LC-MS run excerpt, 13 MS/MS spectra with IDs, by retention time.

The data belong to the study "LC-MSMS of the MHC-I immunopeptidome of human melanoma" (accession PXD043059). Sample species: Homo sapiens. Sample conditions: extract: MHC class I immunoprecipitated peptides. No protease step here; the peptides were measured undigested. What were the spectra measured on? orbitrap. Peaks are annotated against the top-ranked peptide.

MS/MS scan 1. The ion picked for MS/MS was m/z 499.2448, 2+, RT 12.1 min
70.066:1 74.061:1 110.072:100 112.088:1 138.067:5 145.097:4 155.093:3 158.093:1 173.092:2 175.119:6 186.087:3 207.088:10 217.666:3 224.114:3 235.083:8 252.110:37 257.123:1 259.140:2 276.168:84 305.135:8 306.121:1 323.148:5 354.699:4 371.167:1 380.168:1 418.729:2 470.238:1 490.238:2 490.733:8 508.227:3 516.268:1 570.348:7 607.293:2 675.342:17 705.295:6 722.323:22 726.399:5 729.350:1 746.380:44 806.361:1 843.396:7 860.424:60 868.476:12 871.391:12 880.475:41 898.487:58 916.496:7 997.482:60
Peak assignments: immonium T at 74.061, immonium H at 110.072, immonium R-NH3 at 112.088, y1-NH3+ at 158.093, y1+ at 175.119, internal NA at 186.087, a2+ at 224.114, b2-NH3+ at 235.083, b2+ at 252.110, internal AGQ at 257.123, y2-NH3+ at 259.140, y2+ at 276.168, b3-H2O+ at 305.135, b3-NH3+ at 306.121, b3+ at 323.148, internal NAGQ at 371.167, b4+ at 380.168, precursor-H2O++ at 490.238, precursor-NH3++ at 490.733, b5+ at 508.227, b6+ at 607.293, y6+ at 675.342, b7-NH3+ at 705.295, b7+ at 722.323, y7-NH3+ at 729.350, y7+ at 746.380, y8-NH3+ at 843.396, y8+ at 860.424, precursor+ at 997.482
Peptide: HNAGQVDTR, 99%

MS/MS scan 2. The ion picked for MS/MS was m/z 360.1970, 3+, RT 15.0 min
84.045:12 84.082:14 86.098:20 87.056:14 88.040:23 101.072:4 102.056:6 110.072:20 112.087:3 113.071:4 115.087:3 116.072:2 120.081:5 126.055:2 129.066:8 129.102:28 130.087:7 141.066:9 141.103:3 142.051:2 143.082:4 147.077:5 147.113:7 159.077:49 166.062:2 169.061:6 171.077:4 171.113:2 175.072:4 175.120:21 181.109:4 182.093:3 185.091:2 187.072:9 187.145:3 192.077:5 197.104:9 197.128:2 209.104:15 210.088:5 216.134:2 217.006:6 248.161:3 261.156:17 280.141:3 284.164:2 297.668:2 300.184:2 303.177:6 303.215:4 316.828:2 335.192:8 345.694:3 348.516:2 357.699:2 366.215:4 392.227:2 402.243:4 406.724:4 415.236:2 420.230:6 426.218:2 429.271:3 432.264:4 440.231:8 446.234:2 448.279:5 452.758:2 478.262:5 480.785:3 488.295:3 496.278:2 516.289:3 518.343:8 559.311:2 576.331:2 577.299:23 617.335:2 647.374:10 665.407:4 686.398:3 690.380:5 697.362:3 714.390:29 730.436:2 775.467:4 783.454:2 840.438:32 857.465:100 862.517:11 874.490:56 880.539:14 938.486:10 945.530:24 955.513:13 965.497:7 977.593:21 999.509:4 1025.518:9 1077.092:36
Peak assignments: immonium Q-NH3 at 84.045, immonium L/I at 86.098, immonium Q at 101.072, immonium H at 110.072, immonium R-NH3 at 112.087, a2+ at 147.077, b2+ at 175.072, y1+ at 175.120, y2+ at 303.177, y5++ at 345.694, y6++ at 402.243, y3+ at 440.231, y7++ at 452.758, y8++ at 496.278, y4+ at 577.299, y5+ at 690.380
Peptide: SSTLIHHQR, 90%

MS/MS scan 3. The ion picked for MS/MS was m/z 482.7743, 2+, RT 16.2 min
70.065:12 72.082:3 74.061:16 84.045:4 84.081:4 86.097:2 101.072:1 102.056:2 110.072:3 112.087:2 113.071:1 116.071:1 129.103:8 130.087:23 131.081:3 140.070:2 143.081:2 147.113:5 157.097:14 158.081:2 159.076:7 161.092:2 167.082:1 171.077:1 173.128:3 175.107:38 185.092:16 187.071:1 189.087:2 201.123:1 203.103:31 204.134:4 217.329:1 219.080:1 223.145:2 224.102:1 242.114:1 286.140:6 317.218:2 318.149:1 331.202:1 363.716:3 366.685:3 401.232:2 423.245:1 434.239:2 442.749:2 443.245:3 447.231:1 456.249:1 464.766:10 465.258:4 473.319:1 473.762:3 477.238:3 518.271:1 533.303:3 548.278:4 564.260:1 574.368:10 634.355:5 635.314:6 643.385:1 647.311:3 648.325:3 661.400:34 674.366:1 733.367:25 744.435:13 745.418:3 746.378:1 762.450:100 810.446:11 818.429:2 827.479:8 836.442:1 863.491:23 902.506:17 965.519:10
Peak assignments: a1+ at 74.061, immonium K-NH3 at 84.081, immonium L/I at 86.097, immonium R-NH3 at 112.087, y1-H2O+ at 129.103, y1-NH3+ at 130.087, y1+ at 147.113, internal TS-CO at 161.092, internal TS-H2O at 171.077, a2+ at 175.107, b2-H2O+ at 185.092, internal TS at 189.087, b2+ at 203.103, y2+ at 204.134, b3-H2O+ at 286.140, y3+ at 317.218, y6++ at 331.202, y8-H2O++ at 423.245, y4+ at 473.319, y5+ at 574.368, y6-H2O+ at 643.385, b6+ at 648.325, y6+ at 661.400, y7-H2O+ at 744.435, y7-NH3+ at 745.418, y7+ at 762.450, b8+ at 818.429, y8+ at 863.491
Peptide: TTTSTRIGK, 99%

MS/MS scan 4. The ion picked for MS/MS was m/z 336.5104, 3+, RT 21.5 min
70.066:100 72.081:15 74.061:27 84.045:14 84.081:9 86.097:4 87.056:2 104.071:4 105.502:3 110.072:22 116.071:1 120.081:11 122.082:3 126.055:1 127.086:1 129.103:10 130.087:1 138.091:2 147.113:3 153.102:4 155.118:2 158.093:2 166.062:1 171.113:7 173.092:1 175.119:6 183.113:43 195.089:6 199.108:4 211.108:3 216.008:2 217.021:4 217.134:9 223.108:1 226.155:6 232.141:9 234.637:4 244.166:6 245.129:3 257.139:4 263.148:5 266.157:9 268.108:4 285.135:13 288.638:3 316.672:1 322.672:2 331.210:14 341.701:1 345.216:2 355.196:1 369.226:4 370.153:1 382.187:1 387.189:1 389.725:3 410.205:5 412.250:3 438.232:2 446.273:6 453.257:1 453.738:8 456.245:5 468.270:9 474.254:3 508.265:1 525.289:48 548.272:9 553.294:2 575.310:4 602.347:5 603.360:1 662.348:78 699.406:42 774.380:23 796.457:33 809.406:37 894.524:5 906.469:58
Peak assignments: immonium P at 70.066, immonium V at 72.081, a1+ at 74.061, immonium H at 110.072, immonium F at 120.081, y1-NH3+ at 158.093, a2+ at 171.113, y1+ at 175.119, internal HG at 195.089, b2+ at 199.108, internal PF-CO at 217.134, y2+ at 232.141, y4++ at 234.637, internal PF at 245.129, internal FH-CO at 257.139, y5++ at 263.148, internal FH at 285.135, y3+ at 331.210, internal PFH at 382.187, y8++ at 453.738, y4+ at 468.270, y5-NH3+ at 508.265, y5+ at 525.289, y6+ at 662.348, y8+ at 906.469
Peptide: TPFHGHVGR, 99%

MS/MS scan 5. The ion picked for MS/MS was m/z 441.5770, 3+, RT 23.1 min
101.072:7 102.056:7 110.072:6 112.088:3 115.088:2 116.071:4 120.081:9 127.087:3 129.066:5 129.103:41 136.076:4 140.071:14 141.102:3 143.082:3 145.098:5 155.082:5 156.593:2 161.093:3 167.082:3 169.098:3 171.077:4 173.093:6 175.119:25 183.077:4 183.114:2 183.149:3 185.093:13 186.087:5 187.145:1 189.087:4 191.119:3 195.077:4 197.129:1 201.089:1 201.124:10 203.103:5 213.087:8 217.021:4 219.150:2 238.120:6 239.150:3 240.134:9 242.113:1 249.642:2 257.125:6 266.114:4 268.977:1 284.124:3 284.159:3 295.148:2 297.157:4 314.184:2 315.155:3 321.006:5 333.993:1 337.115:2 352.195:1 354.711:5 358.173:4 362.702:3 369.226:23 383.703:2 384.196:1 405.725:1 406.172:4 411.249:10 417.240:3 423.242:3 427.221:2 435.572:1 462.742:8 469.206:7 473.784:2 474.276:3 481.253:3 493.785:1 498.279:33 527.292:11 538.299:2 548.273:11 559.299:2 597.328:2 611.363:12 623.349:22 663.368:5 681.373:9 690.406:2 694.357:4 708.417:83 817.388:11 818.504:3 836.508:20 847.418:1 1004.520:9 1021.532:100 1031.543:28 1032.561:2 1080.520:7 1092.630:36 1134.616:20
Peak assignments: immonium Q at 101.072, a1+ at 102.056, immonium H at 110.072, immonium R-NH3 at 112.088, y2++ at 156.593, y1+ at 175.119, a2+ at 203.103, b2-H2O+ at 213.087, y4++ at 249.642, internal AGQ at 257.125, b3-H2O+ at 284.124, y2-NH3+ at 295.148, internal GQK at 314.184, y6++ at 354.711, internal TAGQ at 358.173, y3+ at 411.249, precursor-H2O+++ at 435.572, b5-H2O+ at 469.206, y8-H2O++ at 473.784, y8-NH3++ at 474.276, y4-NH3+ at 481.253, y4+ at 498.279, y10-NH3++ at 538.299, y5+ at 611.363, y6-H2O+ at 690.406, b7-H2O+ at 694.357, y6+ at 708.417, y7-H2O+ at 818.504, y7+ at 836.508, y10+ at 1092.630
Peptide: ETAGQKPLSVHR, 99%

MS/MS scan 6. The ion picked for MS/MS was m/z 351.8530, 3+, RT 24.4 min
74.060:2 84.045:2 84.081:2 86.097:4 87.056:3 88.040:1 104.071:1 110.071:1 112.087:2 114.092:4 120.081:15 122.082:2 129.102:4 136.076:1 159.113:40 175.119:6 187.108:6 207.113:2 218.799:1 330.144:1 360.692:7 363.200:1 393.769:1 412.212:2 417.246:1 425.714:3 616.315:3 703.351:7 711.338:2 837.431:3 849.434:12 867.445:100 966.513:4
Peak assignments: immonium T at 74.060, immonium N at 87.056, immonium R-NH3 at 112.087, immonium F at 120.081, a2+ at 159.113, y1+ at 175.119, b2+ at 187.108, y6++ at 360.692, y3+ at 363.200, y7-NH3++ at 425.714, y5-NH3+ at 616.315, y6-NH3+ at 703.351, y7-H2O+ at 849.434, y7+ at 867.445, y8+ at 966.513
Peptide: SVFSNRTSR, 98%

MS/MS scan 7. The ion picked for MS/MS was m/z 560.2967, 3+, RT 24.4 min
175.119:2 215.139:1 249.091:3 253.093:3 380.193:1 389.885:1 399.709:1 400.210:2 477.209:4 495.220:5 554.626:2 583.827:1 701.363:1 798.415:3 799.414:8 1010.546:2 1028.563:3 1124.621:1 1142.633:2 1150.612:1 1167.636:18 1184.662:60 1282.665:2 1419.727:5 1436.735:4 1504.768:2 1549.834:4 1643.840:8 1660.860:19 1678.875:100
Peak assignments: y1+ at 175.119, a2+ at 215.139, internal HD at 253.093, b3+ at 380.193, b4-H2O+ at 477.209, b4+ at 495.220, precursor-NH3+++ at 554.626, y11-H2O++ at 583.827, y11-NH3+ at 1167.636, y11+ at 1184.662, y12-NH3+ at 1282.665, y13-NH3+ at 1419.727, b14+ at 1504.768, y14+ at 1549.834, precursor+ at 1678.875
Peptide: EIHDPRSGRSGVVNR, 90%

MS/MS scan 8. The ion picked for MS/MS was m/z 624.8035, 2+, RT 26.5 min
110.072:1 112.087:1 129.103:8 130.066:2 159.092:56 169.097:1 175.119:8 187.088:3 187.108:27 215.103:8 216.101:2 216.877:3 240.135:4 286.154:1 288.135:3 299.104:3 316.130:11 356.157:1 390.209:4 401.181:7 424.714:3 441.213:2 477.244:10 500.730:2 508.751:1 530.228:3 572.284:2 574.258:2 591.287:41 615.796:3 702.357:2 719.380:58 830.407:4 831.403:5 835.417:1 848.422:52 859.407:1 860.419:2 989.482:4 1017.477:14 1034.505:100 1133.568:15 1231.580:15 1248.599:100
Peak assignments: immonium R-NH3 at 112.087, immonium W at 159.092, y1+ at 175.119, a2+ at 187.108, b2+ at 215.103, y2-NH3+ at 286.154, internal WE-CO at 288.135, internal WE at 316.130, y3+ at 390.209, b3+ at 401.181, y7++ at 424.714, y4+ at 477.244, y8-H2O++ at 508.751, b4+ at 530.228, y5-NH3+ at 574.258, y5+ at 591.287, precursor-H2O++ at 615.796, y6-NH3+ at 702.357, y6+ at 719.380, y7-H2O+ at 830.407, y7-NH3+ at 831.403, y7+ at 848.422, b7+ at 859.407, y8-NH3+ at 1017.477, y8+ at 1034.505, y9+ at 1133.568, precursor+ at 1248.599
Peptide: DVWEKNSSQR, 99%

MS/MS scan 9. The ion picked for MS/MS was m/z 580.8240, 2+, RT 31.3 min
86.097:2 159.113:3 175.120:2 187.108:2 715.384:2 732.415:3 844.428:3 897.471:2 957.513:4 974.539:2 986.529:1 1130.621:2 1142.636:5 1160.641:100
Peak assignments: immonium L/I at 86.097, a2+ at 159.113, y1+ at 175.120, b2+ at 187.108, y6-NH3+ at 715.384, y6+ at 732.415, y7-NH3+ at 844.428, y8-NH3+ at 957.513, y8+ at 974.539, b9+ at 986.529, precursor+ at 1160.641
Peptide: SVIESNRISR, 90%

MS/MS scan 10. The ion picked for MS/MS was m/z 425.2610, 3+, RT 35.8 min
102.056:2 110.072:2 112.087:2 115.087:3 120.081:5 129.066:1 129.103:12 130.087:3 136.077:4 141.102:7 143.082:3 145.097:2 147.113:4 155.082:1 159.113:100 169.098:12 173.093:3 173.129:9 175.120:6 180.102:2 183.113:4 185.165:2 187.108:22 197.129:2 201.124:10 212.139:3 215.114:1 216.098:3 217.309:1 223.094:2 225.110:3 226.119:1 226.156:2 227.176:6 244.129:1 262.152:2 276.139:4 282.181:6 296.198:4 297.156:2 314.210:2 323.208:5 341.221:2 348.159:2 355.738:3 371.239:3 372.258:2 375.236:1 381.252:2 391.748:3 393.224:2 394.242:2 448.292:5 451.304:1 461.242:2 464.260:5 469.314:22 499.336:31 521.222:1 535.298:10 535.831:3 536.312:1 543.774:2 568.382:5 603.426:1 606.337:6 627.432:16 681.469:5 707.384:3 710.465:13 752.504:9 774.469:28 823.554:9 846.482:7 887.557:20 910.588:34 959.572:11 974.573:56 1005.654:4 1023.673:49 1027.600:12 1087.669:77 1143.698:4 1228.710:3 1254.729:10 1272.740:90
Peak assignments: immonium R-NH3 at 112.087, y1-H2O+ at 129.103, y1-NH3+ at 130.087, y1+ at 147.113, a2+ at 159.113, b2-H2O+ at 169.098, internal IS-CO at 173.129, internal IS-H2O at 183.113, b2+ at 187.108, internal PV at 197.129, internal IS at 201.124, internal KP at 226.156, internal M(+15.99)K at 276.139, b3-H2O+ at 282.181, internal ISI-H2O at 296.198, internal ISI at 314.210, internal SIM(+15.99) at 348.159, internal ISIM(+15.99) at 461.242, y4+ at 499.336, y5+ at 627.432, y6-CH4SO+ at 710.465, y6+ at 774.469, y7-CH4SO+ at 823.554, y7+ at 887.557, y8-CH4SO+ at 910.588, y9-CH4SO+ at 1023.673, y9+ at 1087.669
Peptide: SVISIM(+15.99)KPVRK, 99%

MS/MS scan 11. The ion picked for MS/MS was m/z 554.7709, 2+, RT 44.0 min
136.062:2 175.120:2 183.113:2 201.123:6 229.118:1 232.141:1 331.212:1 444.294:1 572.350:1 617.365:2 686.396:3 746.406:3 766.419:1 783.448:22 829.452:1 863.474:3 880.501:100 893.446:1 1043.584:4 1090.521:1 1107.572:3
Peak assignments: y1+ at 175.120, y5+ at 617.365, y6+ at 746.406, y7+ at 893.446
Peptide: NTM(+15.99)ESLLER, 90%
Probably mixed in: EVPPNQIVGR, 2+, precursor 554.81. Ions: b2+ at 229.118, y2+ at 232.141, y3+ at 331.212, y4+ at 444.294, y5+ at 572.350, y6+ at 686.396, y7+ at 783.448, y8+ at 880.501

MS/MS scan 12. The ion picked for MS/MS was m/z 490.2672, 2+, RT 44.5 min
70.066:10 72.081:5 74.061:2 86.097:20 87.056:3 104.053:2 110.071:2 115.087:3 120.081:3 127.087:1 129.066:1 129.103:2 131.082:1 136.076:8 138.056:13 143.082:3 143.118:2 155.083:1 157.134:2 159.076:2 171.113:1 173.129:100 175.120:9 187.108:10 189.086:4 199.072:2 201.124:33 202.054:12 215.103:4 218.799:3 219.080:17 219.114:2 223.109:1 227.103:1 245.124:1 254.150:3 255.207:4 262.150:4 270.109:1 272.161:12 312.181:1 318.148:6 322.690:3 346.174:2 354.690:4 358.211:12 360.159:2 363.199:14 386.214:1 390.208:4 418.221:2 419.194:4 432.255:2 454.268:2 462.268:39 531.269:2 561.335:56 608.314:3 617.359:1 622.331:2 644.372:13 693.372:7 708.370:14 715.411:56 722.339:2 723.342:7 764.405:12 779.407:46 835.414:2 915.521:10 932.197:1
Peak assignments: immonium V at 72.081, immonium T at 74.061, immonium L/I at 86.097, immonium M at 104.053, a2+ at 173.129, y1+ at 175.120, internal TS at 189.086, b2+ at 201.124, internal AM(+15.99) at 219.080, y2-NH3+ at 245.124, b3-H2O+ at 254.150, y2+ at 262.150, b3+ at 272.161, internal AM(+15.99)V at 318.148, y6-CH4SO++ at 322.690, y3-NH3+ at 346.174, y6++ at 354.690, y7-CH4SO++ at 358.211, y3+ at 363.199, y7++ at 390.208, b4+ at 419.194, b5-CH4SO+ at 454.268, y4+ at 462.268, y5+ at 561.335, y6-CH4SO+ at 644.372, y6+ at 708.370, y7-CH4SO+ at 715.411, y7+ at 779.407
Peptide: SIAM(+15.99)VVTSR, 99%

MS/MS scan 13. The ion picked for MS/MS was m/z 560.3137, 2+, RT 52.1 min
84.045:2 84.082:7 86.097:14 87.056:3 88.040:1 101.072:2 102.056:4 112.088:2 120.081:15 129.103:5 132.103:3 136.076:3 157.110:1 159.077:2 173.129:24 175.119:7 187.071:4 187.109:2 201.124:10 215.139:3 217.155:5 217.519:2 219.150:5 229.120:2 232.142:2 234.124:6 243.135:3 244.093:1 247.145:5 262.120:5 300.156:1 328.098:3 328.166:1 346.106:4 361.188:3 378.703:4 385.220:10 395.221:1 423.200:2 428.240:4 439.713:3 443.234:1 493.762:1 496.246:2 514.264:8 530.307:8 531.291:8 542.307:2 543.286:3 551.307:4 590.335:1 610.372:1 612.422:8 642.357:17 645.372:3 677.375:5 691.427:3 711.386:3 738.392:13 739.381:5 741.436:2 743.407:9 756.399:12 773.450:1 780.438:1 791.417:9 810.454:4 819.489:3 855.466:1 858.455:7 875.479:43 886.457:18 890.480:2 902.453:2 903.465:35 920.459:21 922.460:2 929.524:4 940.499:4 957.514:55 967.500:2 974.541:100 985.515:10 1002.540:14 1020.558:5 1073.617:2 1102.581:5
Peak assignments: immonium E-H2O at 84.045, immonium K-NH3 at 84.082, immonium L/I at 86.097, immonium N at 87.056, immonium D at 88.040, immonium E at 102.056, immonium R-NH3 at 112.088, immonium F at 120.081, y2+ at 217.155, internal NFV at 361.188, b6++ at 378.703, b3+ at 385.220, b7-H2O++ at 443.234, b4-H2O+ at 496.246, b4+ at 514.264, precursor-H2O++ at 551.307, b5+ at 642.357, b6-H2O+ at 738.392, b6-NH3+ at 739.381, b6+ at 756.399, a7+ at 875.479, b7+ at 903.465, a8+ at 974.541, b8-NH3+ at 985.515, b8+ at 1002.540
Peptide: RIDEKNFVV, 99%
Probably mixed in: TVENFGQLGR, 2+, precursor 560.79. Ions: y1+ at 175.119, b2+ at 201.124, y2+ at 232.142, y5+ at 530.307, y6+ at 677.375, y7+ at 791.417, y8+ at 920.459